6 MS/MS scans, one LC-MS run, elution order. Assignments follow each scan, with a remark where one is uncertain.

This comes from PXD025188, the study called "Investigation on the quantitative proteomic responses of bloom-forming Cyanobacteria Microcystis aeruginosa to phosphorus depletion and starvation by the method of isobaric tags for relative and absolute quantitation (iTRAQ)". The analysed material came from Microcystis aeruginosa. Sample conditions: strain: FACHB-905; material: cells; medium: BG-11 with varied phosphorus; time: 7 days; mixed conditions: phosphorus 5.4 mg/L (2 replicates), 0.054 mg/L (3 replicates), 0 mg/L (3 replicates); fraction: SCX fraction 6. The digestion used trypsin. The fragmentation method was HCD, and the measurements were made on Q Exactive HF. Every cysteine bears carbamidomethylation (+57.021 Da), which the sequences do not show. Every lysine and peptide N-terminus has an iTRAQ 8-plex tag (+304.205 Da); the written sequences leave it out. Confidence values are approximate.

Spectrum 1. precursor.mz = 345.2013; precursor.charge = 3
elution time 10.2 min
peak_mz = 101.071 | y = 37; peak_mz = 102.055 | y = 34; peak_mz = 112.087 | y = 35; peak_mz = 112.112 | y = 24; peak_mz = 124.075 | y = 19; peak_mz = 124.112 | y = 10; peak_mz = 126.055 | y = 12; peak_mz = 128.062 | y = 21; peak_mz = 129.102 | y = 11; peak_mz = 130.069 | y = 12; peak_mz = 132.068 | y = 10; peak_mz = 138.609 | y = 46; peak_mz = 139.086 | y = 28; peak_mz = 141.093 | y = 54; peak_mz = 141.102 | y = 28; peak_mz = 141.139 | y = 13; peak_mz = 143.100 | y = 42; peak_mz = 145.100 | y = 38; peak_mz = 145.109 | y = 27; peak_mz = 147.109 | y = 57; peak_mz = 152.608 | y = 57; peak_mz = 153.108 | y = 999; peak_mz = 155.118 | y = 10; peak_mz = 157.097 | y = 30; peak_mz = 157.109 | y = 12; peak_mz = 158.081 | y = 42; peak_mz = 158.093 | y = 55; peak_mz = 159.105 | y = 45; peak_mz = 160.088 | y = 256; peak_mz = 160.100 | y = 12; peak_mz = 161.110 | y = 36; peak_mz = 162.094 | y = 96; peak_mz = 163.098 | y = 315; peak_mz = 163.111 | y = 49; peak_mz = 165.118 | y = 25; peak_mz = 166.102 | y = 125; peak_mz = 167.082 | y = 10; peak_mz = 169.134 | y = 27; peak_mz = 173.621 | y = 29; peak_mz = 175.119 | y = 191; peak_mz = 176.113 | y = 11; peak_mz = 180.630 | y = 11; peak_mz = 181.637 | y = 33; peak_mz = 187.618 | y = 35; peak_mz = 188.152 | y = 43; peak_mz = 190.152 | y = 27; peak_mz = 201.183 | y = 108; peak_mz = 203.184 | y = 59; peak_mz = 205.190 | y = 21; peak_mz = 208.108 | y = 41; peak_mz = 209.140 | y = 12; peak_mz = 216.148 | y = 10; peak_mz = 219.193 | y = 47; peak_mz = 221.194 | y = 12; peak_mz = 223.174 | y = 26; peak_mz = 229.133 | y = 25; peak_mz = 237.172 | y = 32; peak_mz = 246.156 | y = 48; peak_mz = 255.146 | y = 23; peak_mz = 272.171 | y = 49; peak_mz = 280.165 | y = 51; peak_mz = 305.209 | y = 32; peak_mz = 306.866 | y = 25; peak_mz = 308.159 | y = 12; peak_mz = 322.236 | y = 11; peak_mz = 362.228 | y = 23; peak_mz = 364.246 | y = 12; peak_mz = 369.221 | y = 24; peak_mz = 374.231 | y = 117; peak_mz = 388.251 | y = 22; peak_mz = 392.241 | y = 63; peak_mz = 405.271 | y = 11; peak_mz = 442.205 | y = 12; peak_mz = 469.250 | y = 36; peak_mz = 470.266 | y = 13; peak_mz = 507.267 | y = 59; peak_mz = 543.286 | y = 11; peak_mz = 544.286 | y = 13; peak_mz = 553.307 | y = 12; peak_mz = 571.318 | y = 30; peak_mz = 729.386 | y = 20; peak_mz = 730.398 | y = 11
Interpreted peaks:
175.119 y1 +R
272.171 y2 +P
369.221 y3 +P
543.286 y5 +SS
392.241 b1 +S
157.109 y1-H2O
158.093 y1-NH3
255.146 y2-NH3
364.246 a1
112.087 imm. R-NH3
305.209 tag ion
Sequence: SVSSPPR
Est. probability: 75%
Competing matches: something else 25%

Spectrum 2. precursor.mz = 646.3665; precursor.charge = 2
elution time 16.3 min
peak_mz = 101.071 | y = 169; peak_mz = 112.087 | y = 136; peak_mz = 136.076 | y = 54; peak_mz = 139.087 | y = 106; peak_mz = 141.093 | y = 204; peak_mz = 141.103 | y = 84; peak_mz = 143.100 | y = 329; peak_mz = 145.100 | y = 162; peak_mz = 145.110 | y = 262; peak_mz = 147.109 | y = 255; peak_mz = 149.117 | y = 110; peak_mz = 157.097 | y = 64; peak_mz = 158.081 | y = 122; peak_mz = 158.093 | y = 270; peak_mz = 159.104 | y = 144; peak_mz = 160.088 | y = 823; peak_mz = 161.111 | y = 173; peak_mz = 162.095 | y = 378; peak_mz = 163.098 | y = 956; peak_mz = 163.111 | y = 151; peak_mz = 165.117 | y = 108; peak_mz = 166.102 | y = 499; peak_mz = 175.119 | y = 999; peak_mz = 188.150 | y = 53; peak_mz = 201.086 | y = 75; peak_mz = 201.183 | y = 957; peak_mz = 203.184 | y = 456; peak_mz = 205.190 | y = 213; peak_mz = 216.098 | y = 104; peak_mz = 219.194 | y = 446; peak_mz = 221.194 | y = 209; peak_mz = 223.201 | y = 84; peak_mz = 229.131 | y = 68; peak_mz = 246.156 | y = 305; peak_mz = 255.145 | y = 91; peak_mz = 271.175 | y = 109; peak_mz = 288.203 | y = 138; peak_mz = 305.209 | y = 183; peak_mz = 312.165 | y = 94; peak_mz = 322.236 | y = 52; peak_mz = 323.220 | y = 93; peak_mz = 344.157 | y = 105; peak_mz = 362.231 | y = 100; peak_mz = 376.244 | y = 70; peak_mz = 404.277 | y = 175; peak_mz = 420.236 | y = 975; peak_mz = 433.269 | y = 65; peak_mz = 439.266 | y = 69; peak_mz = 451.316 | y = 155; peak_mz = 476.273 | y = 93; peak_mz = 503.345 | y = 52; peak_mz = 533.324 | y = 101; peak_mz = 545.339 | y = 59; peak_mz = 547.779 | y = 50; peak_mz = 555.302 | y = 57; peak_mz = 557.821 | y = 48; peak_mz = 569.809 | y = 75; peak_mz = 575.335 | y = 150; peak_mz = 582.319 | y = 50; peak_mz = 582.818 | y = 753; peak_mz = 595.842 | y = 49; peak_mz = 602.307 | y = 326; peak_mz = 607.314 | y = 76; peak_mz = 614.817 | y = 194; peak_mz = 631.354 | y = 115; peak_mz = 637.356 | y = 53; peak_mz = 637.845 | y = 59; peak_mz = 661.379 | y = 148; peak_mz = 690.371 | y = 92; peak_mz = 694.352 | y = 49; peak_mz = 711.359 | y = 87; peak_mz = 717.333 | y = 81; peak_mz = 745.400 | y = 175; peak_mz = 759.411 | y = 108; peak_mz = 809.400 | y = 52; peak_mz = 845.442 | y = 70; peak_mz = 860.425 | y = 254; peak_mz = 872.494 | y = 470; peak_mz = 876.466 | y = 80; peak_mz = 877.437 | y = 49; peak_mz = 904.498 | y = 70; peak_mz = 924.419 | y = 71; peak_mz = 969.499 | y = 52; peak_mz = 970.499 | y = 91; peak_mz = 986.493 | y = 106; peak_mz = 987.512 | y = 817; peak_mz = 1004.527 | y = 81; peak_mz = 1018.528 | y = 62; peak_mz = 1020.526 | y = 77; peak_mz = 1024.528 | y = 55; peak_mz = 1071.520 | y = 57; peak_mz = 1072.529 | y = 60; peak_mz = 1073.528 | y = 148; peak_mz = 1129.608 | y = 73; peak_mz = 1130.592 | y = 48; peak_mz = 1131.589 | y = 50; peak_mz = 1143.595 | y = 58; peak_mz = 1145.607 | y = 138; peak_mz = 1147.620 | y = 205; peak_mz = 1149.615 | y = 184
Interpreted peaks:
175.119 y1 +R
288.203 y2 +I
631.354 y5 +SQQ
759.411 y6 +Q
872.494 y7 +L
420.236 b1 +D
533.324 b2 +L
661.379 b3 +Q
876.466 b5 +SQ
1004.527 b6 +Q
158.093 y1-NH3
271.175 y2-NH3
987.512 b6-NH3
637.356 precursor-H2O++
637.845 precursor-NH3++
344.157 int QSQ
101.071 imm. Q
112.087 imm. R-NH3
Sequence: DLQSQQIR
Est. probability: 75%
Competing matches: something else 25%

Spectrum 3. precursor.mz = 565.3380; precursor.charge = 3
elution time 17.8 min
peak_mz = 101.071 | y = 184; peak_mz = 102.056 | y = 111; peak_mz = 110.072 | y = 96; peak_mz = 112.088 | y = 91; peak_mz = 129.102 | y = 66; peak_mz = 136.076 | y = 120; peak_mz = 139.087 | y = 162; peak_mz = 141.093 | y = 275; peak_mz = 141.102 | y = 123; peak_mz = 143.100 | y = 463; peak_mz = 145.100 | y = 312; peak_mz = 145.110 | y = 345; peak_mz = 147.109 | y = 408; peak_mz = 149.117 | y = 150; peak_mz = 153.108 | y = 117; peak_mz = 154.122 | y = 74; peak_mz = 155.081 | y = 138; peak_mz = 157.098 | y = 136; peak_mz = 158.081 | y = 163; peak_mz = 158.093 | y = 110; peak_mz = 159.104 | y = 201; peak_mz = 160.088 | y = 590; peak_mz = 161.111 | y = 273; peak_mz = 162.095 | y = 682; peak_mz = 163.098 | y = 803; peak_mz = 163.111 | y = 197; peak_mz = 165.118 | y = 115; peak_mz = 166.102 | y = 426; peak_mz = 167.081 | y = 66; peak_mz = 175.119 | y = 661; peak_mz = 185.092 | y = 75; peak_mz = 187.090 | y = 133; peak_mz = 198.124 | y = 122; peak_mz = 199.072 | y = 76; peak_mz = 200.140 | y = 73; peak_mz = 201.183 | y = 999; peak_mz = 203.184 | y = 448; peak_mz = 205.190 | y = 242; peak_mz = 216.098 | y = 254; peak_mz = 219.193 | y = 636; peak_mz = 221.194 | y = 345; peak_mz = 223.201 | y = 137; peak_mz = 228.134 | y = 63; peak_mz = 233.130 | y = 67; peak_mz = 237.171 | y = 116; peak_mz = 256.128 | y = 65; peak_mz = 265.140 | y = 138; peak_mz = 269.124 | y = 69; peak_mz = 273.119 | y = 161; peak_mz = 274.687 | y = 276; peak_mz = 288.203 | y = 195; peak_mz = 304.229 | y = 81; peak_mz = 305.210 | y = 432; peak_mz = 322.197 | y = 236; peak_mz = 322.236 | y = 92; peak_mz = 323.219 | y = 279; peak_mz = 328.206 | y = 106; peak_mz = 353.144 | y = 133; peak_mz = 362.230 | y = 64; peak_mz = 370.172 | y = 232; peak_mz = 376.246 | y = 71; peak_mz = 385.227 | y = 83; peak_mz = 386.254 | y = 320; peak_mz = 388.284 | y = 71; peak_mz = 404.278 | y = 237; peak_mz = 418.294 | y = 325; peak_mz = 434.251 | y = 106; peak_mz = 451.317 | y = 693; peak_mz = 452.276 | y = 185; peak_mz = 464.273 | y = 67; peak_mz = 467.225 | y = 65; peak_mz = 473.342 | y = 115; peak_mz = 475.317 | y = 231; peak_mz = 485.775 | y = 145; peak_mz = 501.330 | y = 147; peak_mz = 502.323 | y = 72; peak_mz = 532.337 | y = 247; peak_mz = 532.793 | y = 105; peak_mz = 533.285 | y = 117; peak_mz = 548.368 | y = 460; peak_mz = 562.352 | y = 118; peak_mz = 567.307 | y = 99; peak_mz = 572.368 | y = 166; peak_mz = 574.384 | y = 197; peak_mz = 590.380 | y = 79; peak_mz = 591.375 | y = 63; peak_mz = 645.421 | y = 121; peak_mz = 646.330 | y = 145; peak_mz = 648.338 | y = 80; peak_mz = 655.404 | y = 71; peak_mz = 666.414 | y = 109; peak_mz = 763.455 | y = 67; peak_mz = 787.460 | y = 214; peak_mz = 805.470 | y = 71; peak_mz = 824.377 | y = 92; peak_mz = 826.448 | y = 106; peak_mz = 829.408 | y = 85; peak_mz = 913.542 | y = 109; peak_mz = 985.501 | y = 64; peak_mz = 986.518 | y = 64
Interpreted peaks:
451.317 y1 +K
763.455 y4 +PSQ
418.294 b1 +L
475.317 b2 +G
574.384 b3 +V
645.421 b4 +A
562.352 y2-NH3
913.542 b7-H2O
101.071 imm. Q
305.210 tag ion
Sequence: LGVATANPSQK
Est. probability: 80%
Competing matches: something else 20%

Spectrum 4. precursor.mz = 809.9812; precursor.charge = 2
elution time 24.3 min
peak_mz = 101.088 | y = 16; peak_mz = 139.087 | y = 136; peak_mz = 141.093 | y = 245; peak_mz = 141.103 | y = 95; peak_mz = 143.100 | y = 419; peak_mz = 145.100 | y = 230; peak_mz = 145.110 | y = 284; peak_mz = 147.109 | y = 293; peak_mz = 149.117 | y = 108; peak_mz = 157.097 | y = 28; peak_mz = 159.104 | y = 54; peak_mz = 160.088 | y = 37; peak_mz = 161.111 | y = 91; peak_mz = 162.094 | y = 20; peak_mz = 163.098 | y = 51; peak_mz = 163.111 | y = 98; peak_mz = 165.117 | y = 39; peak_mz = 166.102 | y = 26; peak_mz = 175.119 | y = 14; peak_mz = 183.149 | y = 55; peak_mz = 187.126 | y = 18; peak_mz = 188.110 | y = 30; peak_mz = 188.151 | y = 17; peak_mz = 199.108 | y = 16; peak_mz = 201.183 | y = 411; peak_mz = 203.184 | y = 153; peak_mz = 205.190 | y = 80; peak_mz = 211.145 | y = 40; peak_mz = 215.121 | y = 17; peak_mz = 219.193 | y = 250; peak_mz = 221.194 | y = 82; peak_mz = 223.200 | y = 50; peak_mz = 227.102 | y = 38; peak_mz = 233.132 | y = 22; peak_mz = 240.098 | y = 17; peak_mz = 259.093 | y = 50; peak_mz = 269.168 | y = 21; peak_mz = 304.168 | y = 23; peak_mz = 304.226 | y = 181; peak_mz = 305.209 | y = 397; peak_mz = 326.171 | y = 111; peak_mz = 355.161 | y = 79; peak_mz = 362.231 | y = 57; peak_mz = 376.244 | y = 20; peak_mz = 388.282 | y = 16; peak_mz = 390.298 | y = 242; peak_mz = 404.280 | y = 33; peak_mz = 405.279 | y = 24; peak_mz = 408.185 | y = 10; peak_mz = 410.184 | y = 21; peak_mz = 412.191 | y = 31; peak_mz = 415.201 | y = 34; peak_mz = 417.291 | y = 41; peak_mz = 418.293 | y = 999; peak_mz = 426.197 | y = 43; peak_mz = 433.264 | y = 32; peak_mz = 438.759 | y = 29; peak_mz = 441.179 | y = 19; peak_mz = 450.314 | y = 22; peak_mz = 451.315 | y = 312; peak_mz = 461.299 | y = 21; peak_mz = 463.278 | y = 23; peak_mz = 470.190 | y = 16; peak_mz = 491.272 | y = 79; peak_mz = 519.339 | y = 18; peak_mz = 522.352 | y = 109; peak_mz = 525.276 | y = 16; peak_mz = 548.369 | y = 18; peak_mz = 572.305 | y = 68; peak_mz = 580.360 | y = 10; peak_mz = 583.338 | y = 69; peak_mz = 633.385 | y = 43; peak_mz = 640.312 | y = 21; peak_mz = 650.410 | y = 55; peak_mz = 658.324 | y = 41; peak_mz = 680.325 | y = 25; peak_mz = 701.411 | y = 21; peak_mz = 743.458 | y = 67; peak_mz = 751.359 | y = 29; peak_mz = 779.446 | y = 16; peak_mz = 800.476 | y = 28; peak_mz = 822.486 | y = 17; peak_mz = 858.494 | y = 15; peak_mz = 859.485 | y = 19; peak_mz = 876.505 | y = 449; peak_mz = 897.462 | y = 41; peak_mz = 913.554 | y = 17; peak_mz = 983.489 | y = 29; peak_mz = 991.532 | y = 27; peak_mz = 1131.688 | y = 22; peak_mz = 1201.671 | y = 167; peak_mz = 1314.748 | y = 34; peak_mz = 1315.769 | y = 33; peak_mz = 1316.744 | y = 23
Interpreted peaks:
451.315 y1 +K
522.352 y2 +A
650.410 y3 +Q
779.446 y4 +E
876.505 y5 +P
438.759 y5++
991.532 y6 +D
1201.671 y8 +PI
418.293 b1 +I
743.458 b4 +PID
633.385 y3-NH3
858.494 y5-H2O
859.485 y5-NH3
390.298 a1
326.171 int PID
355.161 int PEQ
426.197 int PEQA
680.325 int PIDPEQ
305.209 tag ion
Sequence: IPIDPEQAK
Est. probability: 95%
Order not fixed by the main ion series: P2-I3

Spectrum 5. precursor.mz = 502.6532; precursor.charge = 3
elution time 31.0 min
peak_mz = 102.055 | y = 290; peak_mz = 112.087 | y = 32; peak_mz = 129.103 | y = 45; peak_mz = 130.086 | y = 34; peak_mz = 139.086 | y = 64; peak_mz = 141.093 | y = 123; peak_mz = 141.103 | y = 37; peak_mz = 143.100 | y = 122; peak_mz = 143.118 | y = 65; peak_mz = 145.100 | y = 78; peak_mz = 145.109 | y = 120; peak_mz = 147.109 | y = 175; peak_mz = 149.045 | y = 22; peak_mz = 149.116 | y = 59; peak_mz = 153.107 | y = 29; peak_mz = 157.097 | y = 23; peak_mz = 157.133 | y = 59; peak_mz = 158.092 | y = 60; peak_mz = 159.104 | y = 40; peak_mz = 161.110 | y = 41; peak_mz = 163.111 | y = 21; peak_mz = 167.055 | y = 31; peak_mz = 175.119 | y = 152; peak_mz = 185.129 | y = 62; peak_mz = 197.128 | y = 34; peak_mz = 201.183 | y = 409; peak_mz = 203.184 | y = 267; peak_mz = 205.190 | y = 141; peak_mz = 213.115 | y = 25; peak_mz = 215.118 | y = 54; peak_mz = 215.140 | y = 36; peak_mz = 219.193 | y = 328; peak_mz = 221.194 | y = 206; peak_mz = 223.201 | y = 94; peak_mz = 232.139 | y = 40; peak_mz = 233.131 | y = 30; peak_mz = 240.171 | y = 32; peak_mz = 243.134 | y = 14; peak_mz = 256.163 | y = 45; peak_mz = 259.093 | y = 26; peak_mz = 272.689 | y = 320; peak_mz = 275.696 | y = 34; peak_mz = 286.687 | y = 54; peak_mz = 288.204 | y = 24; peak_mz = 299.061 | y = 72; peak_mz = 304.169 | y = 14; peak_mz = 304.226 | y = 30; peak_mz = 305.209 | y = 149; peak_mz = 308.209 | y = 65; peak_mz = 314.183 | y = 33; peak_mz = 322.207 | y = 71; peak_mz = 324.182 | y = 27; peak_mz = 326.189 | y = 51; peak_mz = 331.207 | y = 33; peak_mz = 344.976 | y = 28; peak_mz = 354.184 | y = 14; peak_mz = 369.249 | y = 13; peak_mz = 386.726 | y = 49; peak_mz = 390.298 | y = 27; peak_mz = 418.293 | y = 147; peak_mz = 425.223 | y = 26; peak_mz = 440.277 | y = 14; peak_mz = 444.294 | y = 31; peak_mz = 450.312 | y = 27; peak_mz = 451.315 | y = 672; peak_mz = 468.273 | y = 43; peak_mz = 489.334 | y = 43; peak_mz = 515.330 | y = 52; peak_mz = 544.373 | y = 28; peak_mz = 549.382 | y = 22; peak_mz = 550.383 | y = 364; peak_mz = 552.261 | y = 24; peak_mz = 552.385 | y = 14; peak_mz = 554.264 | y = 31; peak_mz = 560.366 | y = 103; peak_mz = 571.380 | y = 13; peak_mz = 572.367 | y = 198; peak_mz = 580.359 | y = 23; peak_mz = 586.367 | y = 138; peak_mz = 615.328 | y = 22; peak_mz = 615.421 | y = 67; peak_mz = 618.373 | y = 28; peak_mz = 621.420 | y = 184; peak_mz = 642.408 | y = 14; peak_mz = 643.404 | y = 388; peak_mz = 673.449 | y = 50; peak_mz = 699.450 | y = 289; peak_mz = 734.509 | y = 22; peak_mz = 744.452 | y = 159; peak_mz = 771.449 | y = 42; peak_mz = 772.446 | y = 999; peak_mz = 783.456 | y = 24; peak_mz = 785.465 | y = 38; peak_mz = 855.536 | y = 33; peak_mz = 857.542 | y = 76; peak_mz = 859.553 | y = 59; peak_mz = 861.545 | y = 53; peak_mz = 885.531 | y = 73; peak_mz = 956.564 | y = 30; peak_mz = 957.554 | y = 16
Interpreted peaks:
451.315 y1 +K
550.383 y2 +V
275.696 y2++
621.420 y3 +A
734.509 y4 +L
643.404 b3 +QPL
772.446 b4 +E
885.531 b5 +L
956.564 b6 +A
744.452 a4
102.055 imm. E
305.209 tag ion
Sequence: QPLELAVK
Est. probability: 15%
Competing matches: QPLLEAVK 10%; something else 75%
Two adjacent residues could be the other way round.

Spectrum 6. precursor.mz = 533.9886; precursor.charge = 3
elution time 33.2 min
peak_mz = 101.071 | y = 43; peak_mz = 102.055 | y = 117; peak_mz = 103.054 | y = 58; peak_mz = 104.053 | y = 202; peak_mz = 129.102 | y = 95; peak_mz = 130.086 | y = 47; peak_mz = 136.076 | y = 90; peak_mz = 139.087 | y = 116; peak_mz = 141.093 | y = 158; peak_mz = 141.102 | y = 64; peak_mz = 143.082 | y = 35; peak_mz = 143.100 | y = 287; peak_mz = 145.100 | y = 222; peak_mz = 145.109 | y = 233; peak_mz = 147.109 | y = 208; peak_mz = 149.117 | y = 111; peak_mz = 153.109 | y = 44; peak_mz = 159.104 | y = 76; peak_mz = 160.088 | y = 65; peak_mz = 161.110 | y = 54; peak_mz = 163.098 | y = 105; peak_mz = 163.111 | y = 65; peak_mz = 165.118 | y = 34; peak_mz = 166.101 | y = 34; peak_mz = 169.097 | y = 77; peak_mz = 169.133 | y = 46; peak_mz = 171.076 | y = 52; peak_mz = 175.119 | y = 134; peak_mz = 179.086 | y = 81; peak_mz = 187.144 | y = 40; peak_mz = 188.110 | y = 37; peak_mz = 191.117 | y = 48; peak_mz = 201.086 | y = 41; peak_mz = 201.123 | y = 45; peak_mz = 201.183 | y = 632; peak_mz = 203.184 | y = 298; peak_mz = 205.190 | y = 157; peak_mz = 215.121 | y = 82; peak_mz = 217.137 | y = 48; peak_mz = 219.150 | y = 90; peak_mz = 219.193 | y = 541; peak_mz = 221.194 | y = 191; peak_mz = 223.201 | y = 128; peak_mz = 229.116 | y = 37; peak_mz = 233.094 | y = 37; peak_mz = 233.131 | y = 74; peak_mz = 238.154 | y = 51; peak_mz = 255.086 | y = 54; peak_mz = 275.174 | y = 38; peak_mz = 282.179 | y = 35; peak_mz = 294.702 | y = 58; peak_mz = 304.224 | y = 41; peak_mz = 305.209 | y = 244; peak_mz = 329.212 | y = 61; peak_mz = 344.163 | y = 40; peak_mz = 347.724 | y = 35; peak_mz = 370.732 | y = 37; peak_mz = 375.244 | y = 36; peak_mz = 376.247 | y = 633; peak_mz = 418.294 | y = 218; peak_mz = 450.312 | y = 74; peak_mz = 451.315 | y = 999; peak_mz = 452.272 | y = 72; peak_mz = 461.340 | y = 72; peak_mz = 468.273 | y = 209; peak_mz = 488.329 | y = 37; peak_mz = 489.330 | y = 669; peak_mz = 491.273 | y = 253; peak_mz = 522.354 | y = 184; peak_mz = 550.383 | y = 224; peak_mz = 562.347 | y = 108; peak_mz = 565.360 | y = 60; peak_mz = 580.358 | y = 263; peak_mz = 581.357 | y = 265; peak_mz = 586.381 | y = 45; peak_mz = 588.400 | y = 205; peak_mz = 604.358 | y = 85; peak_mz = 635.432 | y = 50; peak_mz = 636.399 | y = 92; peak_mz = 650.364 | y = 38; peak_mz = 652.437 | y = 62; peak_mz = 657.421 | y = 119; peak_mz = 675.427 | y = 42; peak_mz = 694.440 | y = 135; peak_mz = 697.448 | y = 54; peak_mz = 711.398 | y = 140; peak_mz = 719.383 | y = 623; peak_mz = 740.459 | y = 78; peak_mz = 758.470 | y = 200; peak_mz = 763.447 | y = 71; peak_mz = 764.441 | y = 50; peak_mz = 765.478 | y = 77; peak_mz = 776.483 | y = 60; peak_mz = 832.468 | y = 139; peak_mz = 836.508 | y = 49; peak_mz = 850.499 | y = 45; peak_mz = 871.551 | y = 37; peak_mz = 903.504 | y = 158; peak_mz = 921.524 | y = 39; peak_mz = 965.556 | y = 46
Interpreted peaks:
451.315 y1 +K
580.358 y2 +E
711.398 y3 +M
376.247 b1 +A
489.330 b2 +I
588.400 b3 +V
675.427 b4 +S
776.483 b5 +T
562.347 y2-H2O
657.421 b4-H2O
758.470 b5-H2O
871.551 b6-H2O
461.340 a2
102.055 imm. E
104.053 imm. M
305.209 tag ion
Sequence: AIVSTLMEK
Est. probability: 98%
Order not fixed by the main ion series: none